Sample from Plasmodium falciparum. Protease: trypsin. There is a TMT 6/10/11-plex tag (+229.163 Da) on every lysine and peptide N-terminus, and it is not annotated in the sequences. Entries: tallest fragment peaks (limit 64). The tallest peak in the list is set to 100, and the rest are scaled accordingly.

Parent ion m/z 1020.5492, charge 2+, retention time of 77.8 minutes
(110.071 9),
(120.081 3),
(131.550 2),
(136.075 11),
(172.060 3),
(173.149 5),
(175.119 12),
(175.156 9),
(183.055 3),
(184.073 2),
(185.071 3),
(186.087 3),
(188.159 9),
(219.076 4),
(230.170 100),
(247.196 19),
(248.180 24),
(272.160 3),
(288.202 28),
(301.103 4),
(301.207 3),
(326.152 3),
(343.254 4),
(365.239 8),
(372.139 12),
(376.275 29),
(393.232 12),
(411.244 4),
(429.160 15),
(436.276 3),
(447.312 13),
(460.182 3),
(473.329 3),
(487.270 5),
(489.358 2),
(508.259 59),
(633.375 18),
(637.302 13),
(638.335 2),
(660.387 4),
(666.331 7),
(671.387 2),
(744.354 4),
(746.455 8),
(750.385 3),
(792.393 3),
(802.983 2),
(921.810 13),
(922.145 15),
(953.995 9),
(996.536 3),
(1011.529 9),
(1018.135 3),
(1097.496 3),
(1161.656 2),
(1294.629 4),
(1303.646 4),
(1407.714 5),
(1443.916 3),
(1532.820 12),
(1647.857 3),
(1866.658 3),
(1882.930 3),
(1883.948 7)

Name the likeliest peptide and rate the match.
{"YN[Deamidated]EIENTSLIGEAK": "secure"}

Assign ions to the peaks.
376.275 y1, 447.312 y2, 633.375 y4, 746.455 y5, 1161.656 y9, 1532.820 y12, 1647.857 y13, 393.232 b1, 508.259 b2, 637.302 b3, 750.385 b4, 1294.629 b9, 1407.714 b10, 365.239 a1, 136.075 imm(Y), 230.170 cleaved tag

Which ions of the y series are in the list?
y1, y2, y4, y5, y9, y12 and y13.

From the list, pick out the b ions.
b1, b2, b3, b4, b9 and b10.

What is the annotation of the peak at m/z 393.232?
At m/z 393.232 the ion is b1, which denotes the first residue (Y), charge 1+.